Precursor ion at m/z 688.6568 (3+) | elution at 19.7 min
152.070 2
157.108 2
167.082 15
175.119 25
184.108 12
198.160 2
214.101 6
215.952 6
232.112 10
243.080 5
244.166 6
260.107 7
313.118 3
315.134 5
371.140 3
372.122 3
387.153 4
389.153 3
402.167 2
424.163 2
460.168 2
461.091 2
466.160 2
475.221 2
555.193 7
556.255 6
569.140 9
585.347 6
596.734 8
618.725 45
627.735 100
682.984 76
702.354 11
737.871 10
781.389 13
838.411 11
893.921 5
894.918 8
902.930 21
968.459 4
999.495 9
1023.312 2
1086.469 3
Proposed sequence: QMENSASESASARPSRAER
Match confidence: good
Formula: C79H134N30O33S; Monoisotopic mass: 2062.9450 Da; Intensity explained: 43%; Cleavages seen: 7 of 18; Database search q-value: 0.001; Taxon: Mus musculus; Neutral mass: 2062.949 Da; Stretches of unproven order: S7-E18
Ion assignments: {"157.108": "y1-H2O", "175.119": "y1", "232.112": "a2", "243.080": "b2-NH3", "260.107": "b2", "371.140": "b3-H2O", "372.122": "b3-NH3", "389.153": "b3", "682.984": "p-NH3+++", "702.354": "y13++", "737.871": "y14++", "781.389": "y15++", "838.411": "y16++", "893.921": "y17-H2O++", "902.930": "y17++", "968.459": "y18++"}

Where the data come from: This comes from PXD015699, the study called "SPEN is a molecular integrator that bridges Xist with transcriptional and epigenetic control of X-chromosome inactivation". Taxon: Mus musculus. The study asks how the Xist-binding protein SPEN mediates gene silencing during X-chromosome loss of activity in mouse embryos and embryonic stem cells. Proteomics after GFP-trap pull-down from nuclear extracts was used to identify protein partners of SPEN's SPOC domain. Conditions of this sample: material: nuclear extract; extract: GFP-trap immunoprecipitate. Proteolytic enzyme: trypsin. The instrument in this experiment was Q Exactive HF-X; ions were fragmented by HCD.